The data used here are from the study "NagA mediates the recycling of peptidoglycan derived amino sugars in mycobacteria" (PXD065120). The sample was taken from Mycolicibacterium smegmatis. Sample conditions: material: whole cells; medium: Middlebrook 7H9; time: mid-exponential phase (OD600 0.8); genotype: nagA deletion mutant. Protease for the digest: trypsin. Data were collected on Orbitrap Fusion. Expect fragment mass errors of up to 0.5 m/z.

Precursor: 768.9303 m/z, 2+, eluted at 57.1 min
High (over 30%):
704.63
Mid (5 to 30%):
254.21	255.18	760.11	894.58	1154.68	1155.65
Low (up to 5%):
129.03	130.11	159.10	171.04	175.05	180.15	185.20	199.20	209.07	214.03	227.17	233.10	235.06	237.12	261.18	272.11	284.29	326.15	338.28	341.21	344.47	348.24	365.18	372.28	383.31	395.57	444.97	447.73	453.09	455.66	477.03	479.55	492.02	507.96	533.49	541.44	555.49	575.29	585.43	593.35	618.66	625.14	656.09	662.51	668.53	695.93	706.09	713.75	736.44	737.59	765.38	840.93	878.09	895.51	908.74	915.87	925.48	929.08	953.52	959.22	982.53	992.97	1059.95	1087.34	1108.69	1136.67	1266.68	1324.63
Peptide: EPRPYPELVLAPR
How sure: 99%
Could also be: none in contention
Modifications: none
Error: +0.0 ppm
Bonds covered: 7 of 12
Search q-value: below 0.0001
Protein match: Thymidylate synthase (thyA, A0QVR9)
Location: 226-238
Neutral mass: 1535.846 Da
Order not shown by the fragments: P4-Y5, P6-L8, L10-P12
Peaks accounted for:
y1 175.05
y8 894.58
y10 1154.68
y11^2 656.09
y12^2 704.63
b3 383.31
b8 982.53
b9^2 541.44
y2-18 254.21
a2 199.20
parent-18^2 760.11
y8 isotope 895.51
y10 isotope 1155.65